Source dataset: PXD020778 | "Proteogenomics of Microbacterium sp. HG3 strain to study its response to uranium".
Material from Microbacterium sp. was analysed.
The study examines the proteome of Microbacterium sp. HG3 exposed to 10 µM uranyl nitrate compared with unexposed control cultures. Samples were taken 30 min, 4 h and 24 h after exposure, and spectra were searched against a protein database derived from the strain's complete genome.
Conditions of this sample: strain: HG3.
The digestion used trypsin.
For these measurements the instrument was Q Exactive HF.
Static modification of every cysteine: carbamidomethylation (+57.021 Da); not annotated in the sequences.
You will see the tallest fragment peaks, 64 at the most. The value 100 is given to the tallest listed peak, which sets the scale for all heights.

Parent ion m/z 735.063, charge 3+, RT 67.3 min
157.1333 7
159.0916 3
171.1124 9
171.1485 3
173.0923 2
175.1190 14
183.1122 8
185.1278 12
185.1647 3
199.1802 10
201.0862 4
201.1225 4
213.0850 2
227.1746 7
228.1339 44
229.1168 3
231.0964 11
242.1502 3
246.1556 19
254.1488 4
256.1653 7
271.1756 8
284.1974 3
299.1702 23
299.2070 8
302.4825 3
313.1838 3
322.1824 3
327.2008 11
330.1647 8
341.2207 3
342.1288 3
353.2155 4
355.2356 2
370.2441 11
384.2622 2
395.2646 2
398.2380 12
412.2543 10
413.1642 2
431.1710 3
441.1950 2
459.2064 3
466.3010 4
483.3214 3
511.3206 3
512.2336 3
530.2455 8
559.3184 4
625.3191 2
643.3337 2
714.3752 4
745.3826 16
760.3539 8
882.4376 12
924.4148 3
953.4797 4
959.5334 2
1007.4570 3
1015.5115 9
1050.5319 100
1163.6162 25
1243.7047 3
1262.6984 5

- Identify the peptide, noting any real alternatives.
  AGVVALAETEVLPAHGEAIEAR [firm]

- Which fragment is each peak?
  157.1333 is internal AL-CO | 171.1124 is internal VA | 173.0923 is internal AE-CO | 175.1190 is y1+ | 185.1278 is internal AL | 201.0862 is internal AE | 201.1225 is internal EV-CO | 213.0850 is internal ET-H2O | 228.1339 is b3+ | 229.1168 is internal EV | 231.0964 is internal ET | 246.1556 is y2+ | 256.1653 is internal GVV | 284.1974 is internal VAL | 299.2070 is a4+ | 327.2008 is b4+ | 330.1647 is internal TEV | 355.2356 is internal VALA | 370.2441 is a5+ | 398.2380 is b5+ | 459.2064 is internal ETEV | 511.3206 is b6+ | 559.3184 is y5+ | 745.3826 is y7+ | 882.4376 is y8+ | 953.4797 is y9+ | 1050.5319 is y10+ | 1163.6162 is y11+